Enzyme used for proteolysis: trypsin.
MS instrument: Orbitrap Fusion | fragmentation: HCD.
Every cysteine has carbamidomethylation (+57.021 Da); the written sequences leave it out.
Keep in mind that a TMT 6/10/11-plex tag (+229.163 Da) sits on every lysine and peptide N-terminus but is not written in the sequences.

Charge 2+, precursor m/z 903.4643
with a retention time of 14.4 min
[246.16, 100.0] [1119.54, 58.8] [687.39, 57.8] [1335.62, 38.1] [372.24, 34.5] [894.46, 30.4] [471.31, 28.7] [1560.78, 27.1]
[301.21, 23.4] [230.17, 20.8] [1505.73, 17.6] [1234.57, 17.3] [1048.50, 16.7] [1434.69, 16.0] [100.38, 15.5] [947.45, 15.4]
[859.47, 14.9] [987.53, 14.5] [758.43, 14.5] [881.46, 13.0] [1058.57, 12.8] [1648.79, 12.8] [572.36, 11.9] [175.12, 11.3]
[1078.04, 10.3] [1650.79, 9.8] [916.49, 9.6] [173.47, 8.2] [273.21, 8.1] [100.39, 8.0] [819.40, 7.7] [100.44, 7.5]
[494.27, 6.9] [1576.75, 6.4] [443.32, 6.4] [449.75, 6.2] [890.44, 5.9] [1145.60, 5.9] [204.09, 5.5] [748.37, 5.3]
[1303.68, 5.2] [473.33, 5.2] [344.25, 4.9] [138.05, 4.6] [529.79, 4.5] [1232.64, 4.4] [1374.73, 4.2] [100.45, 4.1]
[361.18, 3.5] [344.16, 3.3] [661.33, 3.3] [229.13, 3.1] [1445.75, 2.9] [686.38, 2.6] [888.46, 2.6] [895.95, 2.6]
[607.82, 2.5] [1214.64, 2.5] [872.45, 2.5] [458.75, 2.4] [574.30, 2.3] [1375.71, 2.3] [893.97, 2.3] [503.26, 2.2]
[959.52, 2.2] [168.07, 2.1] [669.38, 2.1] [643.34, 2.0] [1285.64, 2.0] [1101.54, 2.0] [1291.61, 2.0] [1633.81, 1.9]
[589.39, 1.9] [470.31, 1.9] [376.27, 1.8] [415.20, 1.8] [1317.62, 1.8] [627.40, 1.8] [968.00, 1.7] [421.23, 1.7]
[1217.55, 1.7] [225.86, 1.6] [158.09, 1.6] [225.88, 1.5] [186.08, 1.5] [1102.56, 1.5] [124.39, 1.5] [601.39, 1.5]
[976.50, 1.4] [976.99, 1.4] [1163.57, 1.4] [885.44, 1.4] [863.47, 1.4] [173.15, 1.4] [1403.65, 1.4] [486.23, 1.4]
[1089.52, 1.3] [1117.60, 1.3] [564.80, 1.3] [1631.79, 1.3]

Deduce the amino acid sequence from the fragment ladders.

The precursor is at m/z 903.4643, its charge is 2+, and its neutral mass is 1804.914 Da.

For the y series, read from the C-terminus and start from water plus a proton (19.018):
y1 175.12: +156.10 = R
y2 246.16: +71.04 = A
y3 361.18: +115.02 = D
y5 503.26: +142.08 = a mass that would fit A + A
y6 574.30: +71.04 = A
y7 661.33: +87.03 = S
y8 748.37: +87.04 = S
y9 819.40: +71.03 = A
y10 890.44: +71.04 = A
y11 947.45: +57.01 = G
y12 1048.50: +101.05 = T
y13 1119.54: +71.04 = A
y14 1234.57: +115.03 = D
y15 1335.62: +101.05 = T
y16 1434.69: +99.07 = V
y17 1505.73: +71.04 = A
Gap between the last y ion and the whole peptide (MH+): 300.19 = A with the terminal +229.16

b-ion ladder, read starting at the N-terminus, from a single proton (1.007):
b1 301.21: +300.20 = A with the terminal +229.16
b2 372.24: +71.03 = A
b3 471.31: +99.07 = V
b4 572.36: +101.05 = T
b5 687.39: +115.03 = D
b6 758.43: +71.04 = A
b7 859.47: +101.04 = T
b8 916.49: +57.02 = G
b9 987.53: +71.04 = A
b10 1058.57: +71.04 = A
b11 1145.60: +87.03 = S
b12 1232.64: +87.04 = S
b13 1303.68: +71.04 = A
b15 1445.75: +142.07 = a mass that would fit A + A
b16 1560.78: +115.03 = D
Subtract the last b ion from the whole peptide (MH+, less water): 227.13 = maybe A + R, or L/I + N, or Q + V; order not shown

Sequence with mass gaps: AAVTDATGAASSA<gap 142.07>DAR.

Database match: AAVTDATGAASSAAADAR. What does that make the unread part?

The gap of 142.07 is AA, calculated 142.074.
The peptide's calculated mass is 1804.912 Da.

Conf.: high, 99%
Fragment assignments: y1 (175.12); y2 (246.16); y3 (361.18); y5 (503.26); y6 (574.30); y7 (661.33); y8 (748.37); y9 (819.40); y10 (890.44); y11 (947.45); y12 (1048.50); y13 (1119.54); y14 (1234.57); y15 (1335.62); y16 (1434.69); y17 (1505.73); b1 (301.21); b2 (372.24); b3 (471.31); b4 (572.36); b5 (687.39); b6 (758.43); b7 (859.47); b8 (916.49); b9 (987.53); b10 (1058.57); b11 (1145.60); b12 (1232.64); b13 (1303.68); b15 (1445.75); b16 (1560.78); y1-NH3 (158.09); y2-NH3 (229.13); y3-NH3 (344.16); y4-NH3 (415.20); y5-NH3 (486.23); y13-H2O (1101.54); b5-H2O (669.38); a1 (273.21); a2 (344.25); a3 (443.32); a11 (1117.60); p-H2O 2+ (894.46); cleaved tag (230.17)